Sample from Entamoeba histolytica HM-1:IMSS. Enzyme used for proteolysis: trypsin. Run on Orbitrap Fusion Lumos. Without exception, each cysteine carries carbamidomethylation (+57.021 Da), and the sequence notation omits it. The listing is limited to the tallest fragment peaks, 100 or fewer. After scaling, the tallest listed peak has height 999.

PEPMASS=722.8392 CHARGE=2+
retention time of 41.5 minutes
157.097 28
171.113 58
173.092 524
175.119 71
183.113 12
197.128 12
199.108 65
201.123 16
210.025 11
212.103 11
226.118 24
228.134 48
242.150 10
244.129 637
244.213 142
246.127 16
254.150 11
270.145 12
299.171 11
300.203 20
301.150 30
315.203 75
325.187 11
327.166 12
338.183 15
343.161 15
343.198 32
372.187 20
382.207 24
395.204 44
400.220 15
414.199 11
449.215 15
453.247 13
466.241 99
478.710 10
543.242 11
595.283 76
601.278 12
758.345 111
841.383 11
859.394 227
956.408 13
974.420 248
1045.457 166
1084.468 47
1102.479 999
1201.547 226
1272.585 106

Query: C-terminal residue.
Arginine [R].

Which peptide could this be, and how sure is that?
TAAVGADTYEAGYR
Confidence: high, 99%

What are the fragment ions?
157.097: int VG, 171.113: int AV, 173.092: b2, 175.119: y1, 226.118: b3-H2O, 228.134: int AVG, 242.150: int AAV, 244.129: b3, 299.171: int AAVG, 315.203: a4, 325.187: b4-H2O, 338.183: y2, 343.161: int VGAD, 343.198: b4, 382.207: b5-H2O, 395.204: y3, 400.220: b5, 449.215: y4-NH3, 453.247: b6-H2O, 466.241: y4, 478.710: y8-H2O²⁺, 595.283: y5, 601.278: y11²⁺, 758.345: y6, 841.383: y7-H2O, 859.394: y7, 956.408: y8-H2O, 974.420: y8, 1045.457: y9, 1084.468: y10-H2O, 1102.479: y10, 1201.547: y11, 1272.585: y12

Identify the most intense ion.
The ion observed at m/z 1102.479 is y10. It represents the last 10 residues (GADTYEAGYR), charge 1+.

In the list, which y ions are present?
y1, y2, y3, y4, y5, y6, y7, y8, y9, y10, y11 and y12.

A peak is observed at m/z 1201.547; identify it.
m/z 1201.547 is due to y11, that is, the last 11 residues (VGADTYEAGYR), charge 1+.